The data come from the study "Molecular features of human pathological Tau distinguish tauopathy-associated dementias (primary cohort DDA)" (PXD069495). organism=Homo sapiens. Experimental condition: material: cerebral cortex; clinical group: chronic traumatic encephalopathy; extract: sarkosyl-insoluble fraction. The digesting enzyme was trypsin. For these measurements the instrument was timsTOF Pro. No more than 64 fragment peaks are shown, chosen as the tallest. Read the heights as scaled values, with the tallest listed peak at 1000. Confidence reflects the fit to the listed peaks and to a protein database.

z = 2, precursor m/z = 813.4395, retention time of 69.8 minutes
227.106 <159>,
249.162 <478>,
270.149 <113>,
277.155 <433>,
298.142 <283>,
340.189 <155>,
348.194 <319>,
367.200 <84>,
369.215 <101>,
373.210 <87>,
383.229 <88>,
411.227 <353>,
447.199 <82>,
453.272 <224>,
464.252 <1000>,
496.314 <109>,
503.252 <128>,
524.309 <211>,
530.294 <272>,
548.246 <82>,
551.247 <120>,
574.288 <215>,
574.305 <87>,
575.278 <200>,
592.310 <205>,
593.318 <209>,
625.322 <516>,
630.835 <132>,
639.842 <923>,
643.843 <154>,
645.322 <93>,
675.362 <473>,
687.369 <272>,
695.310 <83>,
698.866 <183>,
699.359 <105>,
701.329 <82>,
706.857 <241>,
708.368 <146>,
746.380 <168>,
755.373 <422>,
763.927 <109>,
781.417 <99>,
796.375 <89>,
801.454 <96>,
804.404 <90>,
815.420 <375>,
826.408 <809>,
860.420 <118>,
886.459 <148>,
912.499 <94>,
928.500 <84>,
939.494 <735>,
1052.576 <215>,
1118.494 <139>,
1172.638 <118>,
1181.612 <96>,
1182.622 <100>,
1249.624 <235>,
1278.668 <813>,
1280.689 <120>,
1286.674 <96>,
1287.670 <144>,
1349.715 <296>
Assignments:
367.200,y3+ +YGK
464.252,y4+ +P
592.310,y5+ +Q
755.373,y6+ +Y
826.408,y7+ +A
939.494,y8+ +I
1052.576,y9+ +I
1181.612,y10+ +E
1278.668,y11+ +P
639.842,y11++
1349.715,y12+ +A
675.362,y12++
277.155,b2+ +YI
348.194,b3+ +A
574.288,b5+ +PE
687.369,b6+ +I
575.278,y5-NH3+
630.835,y11-H2O++
249.162,a2+
298.142,int. APE
340.189,int. PEI
411.227,int. IAPE
453.272,int. PEII
524.309,int. PEIIA
1182.622,y10+ iso1
Call: YIAPEIIAYQPYGK
Est. probability: 0.99
Mods: none | Elemental formula: C79H116N16O21 | Calculated mass: 1624.8501 Da | Mass error: +8.8 ppm | Backbone bonds with an ion: 10 of 13 | Neutral mass: 1624.864 Da | Order not shown by the fragments: Y1-I2, Y12-K14